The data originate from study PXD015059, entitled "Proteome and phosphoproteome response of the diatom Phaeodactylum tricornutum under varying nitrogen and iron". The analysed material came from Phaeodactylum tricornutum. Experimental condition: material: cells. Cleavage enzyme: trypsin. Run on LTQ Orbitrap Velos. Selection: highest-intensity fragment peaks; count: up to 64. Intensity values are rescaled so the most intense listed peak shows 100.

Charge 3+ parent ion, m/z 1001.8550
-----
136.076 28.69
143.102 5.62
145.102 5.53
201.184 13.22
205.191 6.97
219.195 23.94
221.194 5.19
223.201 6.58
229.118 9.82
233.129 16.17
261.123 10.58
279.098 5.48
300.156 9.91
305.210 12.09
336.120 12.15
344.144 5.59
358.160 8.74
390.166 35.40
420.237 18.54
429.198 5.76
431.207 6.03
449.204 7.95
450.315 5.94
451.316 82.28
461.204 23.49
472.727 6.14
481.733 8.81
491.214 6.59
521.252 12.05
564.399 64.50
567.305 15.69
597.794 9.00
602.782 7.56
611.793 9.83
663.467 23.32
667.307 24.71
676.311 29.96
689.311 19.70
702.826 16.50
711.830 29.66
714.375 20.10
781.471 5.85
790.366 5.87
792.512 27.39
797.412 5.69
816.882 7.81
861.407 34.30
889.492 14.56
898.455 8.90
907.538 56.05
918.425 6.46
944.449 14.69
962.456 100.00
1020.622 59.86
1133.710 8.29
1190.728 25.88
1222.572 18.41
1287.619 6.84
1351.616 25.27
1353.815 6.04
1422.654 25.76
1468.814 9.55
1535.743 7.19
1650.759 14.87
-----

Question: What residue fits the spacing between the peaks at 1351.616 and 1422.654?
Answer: That is a gap of 71.038, so it matches alanine (A) (residue mass 71.037).

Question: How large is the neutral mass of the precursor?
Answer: It comes to 3002.543 Da, via (m/z − 1.00728) × 3.

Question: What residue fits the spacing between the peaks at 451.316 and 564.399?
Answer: Difference 113.083, in line with leucine or isoleucine (L/I) (residue mass 113.084).

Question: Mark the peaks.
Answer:
  451.32 y1+
  564.40 y2+
  663.47 y3+
  792.51 y4+
  907.54 y5+
  1020.62 y6+
  1133.71 y7+
  1190.73 y8+
  1468.81 y10+
  420.24 b1+
  567.31 b2+
  714.38 b3+
  861.41 b4+
  962.46 b5+
  1222.57 b7+
  1351.62 b8+
  1422.65 b9+
  1535.74 b10+
  1650.76 b11+
  797.41 b4-CH4SO+
  898.46 b5-CH4SO+
  944.45 b5-H2O+
  1287.62 b8-CH4SO+
  229.12 int. LD
  233.13 int. PY-CO
  261.12 int. PY
  279.10 int. DY
  300.16 int. ALD
  336.12 int. DYG
  344.14 int. DEV
  358.16 int. IDE
  390.17 int. PYE
  429.20 int. EALD
  449.20 int. LDYG
  461.20 int. PYEA
  491.21 int. TPYE
  689.31 int. PYEALD
  136.08 imm(Y)
  305.21 whole tag

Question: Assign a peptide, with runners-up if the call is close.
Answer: [iTRAQ8plex]-DFFM[Oxidation]TPYEALDYGIIDEVIK[iTRAQ8plex]
Conf.: very high
Could also be: none

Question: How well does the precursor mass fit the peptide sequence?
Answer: The m/z calculates to 1001.8556, so the error is -0.6 ppm.

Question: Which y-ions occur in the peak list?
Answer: y1, y2, y3, y4, y5, y6, y7, y8 and y10.

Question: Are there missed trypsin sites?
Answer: None.